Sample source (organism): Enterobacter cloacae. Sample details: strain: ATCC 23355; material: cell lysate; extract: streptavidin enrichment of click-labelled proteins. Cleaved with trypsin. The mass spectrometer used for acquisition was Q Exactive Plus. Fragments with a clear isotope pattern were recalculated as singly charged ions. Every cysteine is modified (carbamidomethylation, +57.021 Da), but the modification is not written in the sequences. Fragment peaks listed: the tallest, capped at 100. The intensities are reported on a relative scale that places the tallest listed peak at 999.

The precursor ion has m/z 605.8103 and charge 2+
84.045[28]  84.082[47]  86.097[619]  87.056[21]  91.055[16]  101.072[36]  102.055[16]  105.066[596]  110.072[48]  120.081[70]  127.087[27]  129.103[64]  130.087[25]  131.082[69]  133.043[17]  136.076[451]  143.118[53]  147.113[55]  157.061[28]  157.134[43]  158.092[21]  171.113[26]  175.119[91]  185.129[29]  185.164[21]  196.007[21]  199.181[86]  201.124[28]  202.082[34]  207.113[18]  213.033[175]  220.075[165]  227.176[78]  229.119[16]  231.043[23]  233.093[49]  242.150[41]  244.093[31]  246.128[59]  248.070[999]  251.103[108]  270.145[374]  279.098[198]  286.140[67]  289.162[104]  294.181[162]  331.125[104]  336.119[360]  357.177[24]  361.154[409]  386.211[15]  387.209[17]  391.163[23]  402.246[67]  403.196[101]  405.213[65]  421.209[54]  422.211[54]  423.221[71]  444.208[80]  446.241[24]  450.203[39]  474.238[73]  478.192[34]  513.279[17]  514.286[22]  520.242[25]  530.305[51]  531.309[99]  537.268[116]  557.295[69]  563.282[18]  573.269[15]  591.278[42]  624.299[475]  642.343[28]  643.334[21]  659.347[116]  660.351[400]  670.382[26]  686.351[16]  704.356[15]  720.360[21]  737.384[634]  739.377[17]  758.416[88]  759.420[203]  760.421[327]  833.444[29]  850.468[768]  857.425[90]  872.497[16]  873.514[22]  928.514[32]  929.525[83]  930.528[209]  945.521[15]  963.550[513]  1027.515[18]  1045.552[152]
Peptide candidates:
1. SCIIISNEFK [0.99]
Mods: only the fixed ones
Molecular formula: C53H87N13O17S
Precursor mass error: -0.3 ppm
Share of listed intensity explained: 51%
Bond coverage: 8 of 9
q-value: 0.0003
Measured neutral mass: 1209.606 Da
Residues whose order the peaks leave open: S1-C2
Fragment assignments: y(1)+ +K = 147.113, y(2)+ +F = 294.181, y(3)+ +E = 423.221, y(4)+ +N = 537.268, y(5)+ +S = 624.299, y(6)+ +I = 737.384, y(7)+ +I = 850.468, y(8)+ +I = 963.550, b(2)+ +SC = 248.070, b(3)+ +I = 361.154, b(4)+ +I = 474.238, y(1)-H2O+ = 129.103, y(1)-NH3+ = 130.087, y(3)-H2O+ = 405.213, y(4)-NH3+ = 520.242, y(6)-NH3+ = 720.360, y(7)-NH3+ = 833.444, a(2)+ = 220.075, a(4)+ = 446.241, int II-CO = 199.181, int IS = 201.124, int SN = 202.082, int II = 227.176, int NE = 244.093, int SNE = 331.125, int CII = 387.209, int NEF = 391.163, int ISNE = 444.208, int SNEF = 478.192, immonium E-H2O = 84.045, immonium K-NH3 = 84.082, immonium L/I = 86.097, immonium N = 87.056, immonium E = 102.055, immonium F = 120.081, immonium C(cam) = 133.043